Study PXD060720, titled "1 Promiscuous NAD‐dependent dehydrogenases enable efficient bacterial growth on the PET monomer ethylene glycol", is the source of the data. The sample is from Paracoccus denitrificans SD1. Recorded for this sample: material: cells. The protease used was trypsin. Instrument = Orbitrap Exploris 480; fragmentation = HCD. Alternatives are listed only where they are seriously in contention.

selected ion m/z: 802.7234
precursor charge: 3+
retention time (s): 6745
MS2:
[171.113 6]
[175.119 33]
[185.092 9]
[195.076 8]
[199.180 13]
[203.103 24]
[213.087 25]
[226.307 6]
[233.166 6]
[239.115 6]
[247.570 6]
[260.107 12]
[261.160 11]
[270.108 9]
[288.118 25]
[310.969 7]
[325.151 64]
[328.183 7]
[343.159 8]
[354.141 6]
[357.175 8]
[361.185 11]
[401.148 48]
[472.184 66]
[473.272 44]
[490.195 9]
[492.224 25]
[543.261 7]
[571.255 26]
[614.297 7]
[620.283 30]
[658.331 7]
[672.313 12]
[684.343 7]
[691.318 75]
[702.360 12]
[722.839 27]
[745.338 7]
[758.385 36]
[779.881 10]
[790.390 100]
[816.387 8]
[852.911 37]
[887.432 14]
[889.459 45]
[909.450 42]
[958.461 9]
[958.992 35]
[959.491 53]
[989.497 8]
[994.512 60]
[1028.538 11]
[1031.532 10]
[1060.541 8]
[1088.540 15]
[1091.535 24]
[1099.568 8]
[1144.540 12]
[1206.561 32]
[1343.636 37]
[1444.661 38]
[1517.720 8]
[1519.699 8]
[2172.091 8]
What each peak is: 171.113 (int AV), 175.119 (y1), 203.103 (a2), 213.087 (b2-H2O), 233.166 (int LF-CO), 239.115 (int TH), 260.107 (int QM), 261.160 (int LF), 270.108 (b3-H2O), 288.118 (b3), 354.141 (int THD), 361.185 (y3), 401.148 (b4-H2O), 472.184 (b5-H2O), 490.195 (b5), 492.224 (y4), 571.255 (b6-H2O), 620.283 (y5), 658.331 (b12++), 672.313 (y12++), 684.343 (b7-H2O), 691.318 (y6), 702.360 (b7), 722.839 (y13++), 790.390 (y7), 852.911 (y15++), 889.459 (y8), 909.450 (y16++), 958.992 (y17++), 959.491 (y17++ 13C), 994.512 (y18++), 1088.540 (y20++), 1091.535 (y10), 1206.561 (y11), 1343.636 (y12), 1444.661 (y13), 1517.720 (b14)
Proposed sequence: ETGMAVLFITHDMAVVAQMADR
Posterior probability: 99%
Other candidates: -
Modifications: none
Chemical formula: C103H168N28O32S3
Calculated mass: 2405.1542 Da
Precursor error: -2.4 ppm
Matched intensity: 75%
Bonds covered: 17 of 21
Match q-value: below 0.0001
Organism: Paracoccus denitrificans
Neutral mass: 2405.148 Da
Order not shown by the fragments: E1-T2, F8-I9, M13-A14, A20-D21